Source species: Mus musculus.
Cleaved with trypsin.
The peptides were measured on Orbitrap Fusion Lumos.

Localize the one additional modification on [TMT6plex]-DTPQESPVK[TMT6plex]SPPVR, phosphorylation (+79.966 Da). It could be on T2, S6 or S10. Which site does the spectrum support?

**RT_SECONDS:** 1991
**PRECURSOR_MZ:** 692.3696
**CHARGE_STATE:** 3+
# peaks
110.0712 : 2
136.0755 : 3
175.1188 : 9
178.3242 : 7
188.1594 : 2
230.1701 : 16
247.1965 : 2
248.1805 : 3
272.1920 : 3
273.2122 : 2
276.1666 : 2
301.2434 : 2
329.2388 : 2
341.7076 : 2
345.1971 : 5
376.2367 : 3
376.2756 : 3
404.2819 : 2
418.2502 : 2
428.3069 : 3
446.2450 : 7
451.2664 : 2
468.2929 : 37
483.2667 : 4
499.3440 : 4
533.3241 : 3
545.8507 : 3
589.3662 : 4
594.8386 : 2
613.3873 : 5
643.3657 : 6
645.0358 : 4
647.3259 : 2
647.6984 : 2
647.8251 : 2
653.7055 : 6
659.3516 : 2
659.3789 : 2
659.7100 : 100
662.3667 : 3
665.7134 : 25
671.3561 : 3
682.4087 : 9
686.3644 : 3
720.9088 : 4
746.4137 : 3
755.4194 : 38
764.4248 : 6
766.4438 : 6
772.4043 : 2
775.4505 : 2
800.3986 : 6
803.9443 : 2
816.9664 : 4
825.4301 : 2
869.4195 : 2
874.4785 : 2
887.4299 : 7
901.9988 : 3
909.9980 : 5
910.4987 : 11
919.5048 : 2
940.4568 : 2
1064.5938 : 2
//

Answer: S10 ([TMT6plex]-DTPQESPVK[TMT6plex]S[Phospho]PPVR). ion(s): y8^2 at 594.8386, b9^2 at 720.9088 and b6 at 887.4299 | fits: S10 | does not fit: S6. Judged by b2 at 446.2450, b5 at 800.3986 and b6 at 887.4299, the fit is to S10 and not to T2.

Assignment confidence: very strong
Identified fragments:
659.7100 → precursor-98^3
755.4194 → b10-98^2
468.2929 → y4
230.1701 → intact tag
175.1188 → y1
446.2450 → b2
887.4299 → b6
800.3986 → b5
643.3657 → a4
766.4438 → y12-98^2
345.1971 → b1
589.3662 → y9-98^2
720.9088 → b9^2
816.9664 → y13-98^2
686.3644 → precursor-18^3
671.3561 → b4
901.9988 → b13-98^2
545.8507 → y8-98^2
418.2502 → a2
594.8386 → y8^2
803.9443 → b11-98^2
772.4043 → a5
451.2664 → y4-17
869.4195 → b6-18